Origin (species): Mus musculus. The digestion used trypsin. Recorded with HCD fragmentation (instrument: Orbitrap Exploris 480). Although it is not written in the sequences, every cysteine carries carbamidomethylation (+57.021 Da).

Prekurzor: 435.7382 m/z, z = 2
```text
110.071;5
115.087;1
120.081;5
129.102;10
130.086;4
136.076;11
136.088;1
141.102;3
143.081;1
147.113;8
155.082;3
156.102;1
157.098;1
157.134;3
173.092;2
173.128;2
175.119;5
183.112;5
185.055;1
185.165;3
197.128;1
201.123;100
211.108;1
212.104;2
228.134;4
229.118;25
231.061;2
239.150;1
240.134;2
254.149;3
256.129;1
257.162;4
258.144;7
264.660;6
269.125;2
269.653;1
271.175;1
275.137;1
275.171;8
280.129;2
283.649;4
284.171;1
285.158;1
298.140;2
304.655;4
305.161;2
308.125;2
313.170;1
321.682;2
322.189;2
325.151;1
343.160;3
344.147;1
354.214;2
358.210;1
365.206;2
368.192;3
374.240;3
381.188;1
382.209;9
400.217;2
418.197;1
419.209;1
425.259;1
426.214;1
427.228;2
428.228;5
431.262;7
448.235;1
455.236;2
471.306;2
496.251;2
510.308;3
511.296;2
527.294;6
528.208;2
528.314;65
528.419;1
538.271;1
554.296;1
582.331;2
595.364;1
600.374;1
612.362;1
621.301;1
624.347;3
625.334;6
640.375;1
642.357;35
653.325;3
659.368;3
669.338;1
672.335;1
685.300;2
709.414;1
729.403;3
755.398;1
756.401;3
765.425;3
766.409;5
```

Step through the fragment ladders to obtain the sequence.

Neutral precursor mass: 869.462 Da, from m/z 435.7382 at charge 2+.

y ladder, starting at 19.018 for water plus a proton, read from the C-terminus:
y1 147.113: +128.095 = K
y2 275.171: +128.058 = Q
y3 374.240: +99.069 = V
y4 431.262: +57.022 = G
y5 528.314: +97.052 = P
y6 642.357: +114.043 = N
Whole peptide (MH+) minus the last y ion: 228.11 = a gap that could be D + L/I, or E + V, or M + P

b-ion ladder, read starting at the N-terminus, from a single proton (1.007):
b2 229.118: +228.111 = a gap that could be D + L/I, or E + V, or M + P
b3 343.160: +114.042 = N

Result: {228.111}NPGVQK, incomplete where a mass is shown.

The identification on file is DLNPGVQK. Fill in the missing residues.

- DL: calculated 228.111, observed 228.111
Its calculated mass is 869.461 Da, and the precursor gives 869.462.

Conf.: 0.99
Fragment ions: 201.12 a2 | 528.31 y5 | 642.36 y6 | 229.12 b2 | 129.10 y1-H2O | 382.21 int(LNPG) | 147.11 y1 | 275.17 y2 | 431.26 y4 | 258.14 y2-NH3 | 264.66 y5(2+) | 625.33 y6-NH3 | 257.16 y2-H2O | 228.13 int(LN) | 130.09 y1-NH3 | 254.15 int(PGV) | 374.24 y3 | 343.16 b3 | 155.08 int(PG) | 368.19 int(NPGV) | 212.10 int(NP) | 321.68 y6(2+) | 427.23 p-NH3(2+) | 269.13 int(NPG) | 325.15 b3-H2O | 157.10 int(GV) | 313.17 y6-NH3(2+) | 211.11 b2-H2O | 285.16 int(GVQ)